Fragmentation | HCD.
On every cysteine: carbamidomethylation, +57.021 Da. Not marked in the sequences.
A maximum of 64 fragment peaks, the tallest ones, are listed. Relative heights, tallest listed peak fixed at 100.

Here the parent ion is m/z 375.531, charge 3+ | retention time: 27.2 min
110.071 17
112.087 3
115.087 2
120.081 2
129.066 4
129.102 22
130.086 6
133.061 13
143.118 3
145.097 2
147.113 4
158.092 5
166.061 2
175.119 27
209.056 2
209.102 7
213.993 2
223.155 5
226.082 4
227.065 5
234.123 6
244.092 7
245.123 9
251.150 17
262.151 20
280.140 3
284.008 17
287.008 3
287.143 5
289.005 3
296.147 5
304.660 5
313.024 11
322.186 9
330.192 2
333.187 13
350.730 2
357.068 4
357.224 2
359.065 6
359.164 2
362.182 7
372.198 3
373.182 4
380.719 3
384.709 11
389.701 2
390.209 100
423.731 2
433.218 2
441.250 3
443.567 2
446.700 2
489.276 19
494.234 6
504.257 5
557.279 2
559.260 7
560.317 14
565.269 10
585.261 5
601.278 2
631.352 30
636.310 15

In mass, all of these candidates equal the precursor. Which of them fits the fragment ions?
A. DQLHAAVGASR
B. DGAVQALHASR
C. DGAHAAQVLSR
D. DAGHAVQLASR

Chosen: A (DQLHAAVGASR). b and y ions matched in the spectrum: 13 for A, 5 for B, 4 for C and 5 for D.

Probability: 99%
Marked peaks:
y1+ +R: 175.119
y2+ +S: 262.151
y3+ +A: 333.187
y4+ +G: 390.209
y5+ +V: 489.276
y6+ +A: 560.317
y7+ +A: 631.352
y8++ +H: 384.709
y9++ +L: 441.250
b2+ +DQ: 244.092
b4+ +LH: 494.234
b5+ +A: 565.269
b6+ +A: 636.310
y1-NH3+: 158.092
y2-NH3+: 245.123
y4-H2O+: 372.198
y4-NH3+: 373.182
b2-H2O+: 226.082
b2-NH3+: 227.065
int GA: 129.066
int HA: 209.102
int LH-CO: 223.155
int LH: 251.150
int HAA: 280.140
int LHA: 322.186
imm. H: 110.071
imm. R-NH3: 112.087